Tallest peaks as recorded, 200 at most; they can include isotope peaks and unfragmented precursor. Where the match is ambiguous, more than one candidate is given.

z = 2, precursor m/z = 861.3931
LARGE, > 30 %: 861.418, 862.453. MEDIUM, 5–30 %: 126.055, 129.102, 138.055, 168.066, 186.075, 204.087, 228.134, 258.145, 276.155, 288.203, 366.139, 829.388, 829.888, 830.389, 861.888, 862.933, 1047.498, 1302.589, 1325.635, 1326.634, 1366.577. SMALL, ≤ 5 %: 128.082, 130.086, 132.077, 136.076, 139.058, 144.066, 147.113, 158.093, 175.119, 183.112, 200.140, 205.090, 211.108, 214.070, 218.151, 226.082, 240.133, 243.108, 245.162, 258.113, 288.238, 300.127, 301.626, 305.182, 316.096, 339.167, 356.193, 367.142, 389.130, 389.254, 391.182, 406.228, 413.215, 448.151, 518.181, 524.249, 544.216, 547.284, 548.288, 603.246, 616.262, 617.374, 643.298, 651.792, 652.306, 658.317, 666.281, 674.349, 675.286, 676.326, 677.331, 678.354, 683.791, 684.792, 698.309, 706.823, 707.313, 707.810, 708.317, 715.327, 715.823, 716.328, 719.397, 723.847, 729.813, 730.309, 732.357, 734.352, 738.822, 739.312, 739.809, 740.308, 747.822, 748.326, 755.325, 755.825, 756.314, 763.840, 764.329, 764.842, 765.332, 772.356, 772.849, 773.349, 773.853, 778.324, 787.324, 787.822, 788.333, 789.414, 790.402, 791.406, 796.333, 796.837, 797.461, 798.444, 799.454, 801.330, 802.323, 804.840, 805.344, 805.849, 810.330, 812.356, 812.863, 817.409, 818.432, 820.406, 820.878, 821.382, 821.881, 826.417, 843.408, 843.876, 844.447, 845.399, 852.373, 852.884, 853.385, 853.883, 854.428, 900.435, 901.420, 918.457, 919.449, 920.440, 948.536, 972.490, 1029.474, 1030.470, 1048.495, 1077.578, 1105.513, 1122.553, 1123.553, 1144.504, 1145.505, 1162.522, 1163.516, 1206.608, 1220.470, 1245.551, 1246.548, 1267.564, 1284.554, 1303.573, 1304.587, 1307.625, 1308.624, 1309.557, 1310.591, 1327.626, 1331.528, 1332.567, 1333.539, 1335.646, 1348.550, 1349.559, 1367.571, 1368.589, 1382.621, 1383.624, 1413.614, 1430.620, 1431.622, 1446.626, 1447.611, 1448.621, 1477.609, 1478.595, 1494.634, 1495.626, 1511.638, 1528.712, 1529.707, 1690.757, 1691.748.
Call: INQGM[Oxidation]DEELERDEK 90%
Mods: oxidation on M5
Chemical formula: C68H112N20O30S
Calculated monoisotopic mass: 1720.7574 Da
Explained intensity: 28%
Bonds covered: 13 of 13
Species: Mus musculus
Observed mass: 1720.772 Da
Peaks accounted for:
y(1)-H2O 129.102
y(1)-NH3 130.086
y(1) 147.113
a(2) 200.140
b(2)-NH3 211.108
b(2) 228.134
y(2)-H2O 258.145
y(2) 276.155
b(3)-NH3 339.167
b(3) 356.193
y(3) 391.182
b(4) 413.215
int. QGM[Oxidation]D 448.151
y(8)²⁺ 524.249
y(4) 547.284
y(4) iso1 548.288
y(11)-CH4SO²⁺ 651.792
y(5)-H2O 658.317
y(5) 676.326
y(5) iso1 677.331
y(11)²⁺ 683.791
y(12)-CH4SO²⁺ 715.823
y(12)-H2O²⁺ 738.822
y(12)-NH3²⁺ 739.312
y(12)-NH3²⁺ iso1 739.809
y(12)-NH3²⁺ iso2 740.308
y(12)²⁺ 747.822
y(12)²⁺ iso1 748.326
y(13)-CH4SO²⁺ 772.849
y(13)-CH4SO²⁺ iso1 773.349
y(13)-CH4SO²⁺ iso2 773.853
y(6) 789.414
y(13)-NH3²⁺ 796.333
y(13)-NH3²⁺ iso1 796.837
y(13)²⁺ 804.840
y(13)²⁺ iso1 805.344
y(13)²⁺ iso2 805.849
precursor-CH4SO²⁺ 829.388
precursor-CH4SO²⁺ iso1 829.888
precursor-CH4SO²⁺ iso2 830.389
precursor-H2O²⁺ 852.373
y(7)-H2O 900.435
y(7)-NH3 901.420
y(7) 918.457
y(8) 1047.498
y(8) iso1 1048.495
y(9)-H2O 1144.504
y(9)-H2O iso1 1145.505
y(9) 1162.522
y(9) iso1 1163.516
y(10)-CH4SO 1245.551
y(10)-CH4SO iso1 1246.548
y(11)-CH4SO 1302.589
y(10) 1309.557
y(11) 1366.577
y(11) iso1 1367.571
b(12)-CH4SO 1382.621
b(12)-CH4SO iso1 1383.624
b(12) 1446.626
y(12)-NH3 1477.609
y(12) 1494.634
y(12) iso1 1495.626

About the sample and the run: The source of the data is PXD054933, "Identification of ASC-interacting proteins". Derived from Mus musculus. Proteolysis: trypsin. MS/MS on Q Exactive HF, fragmentation by HCD.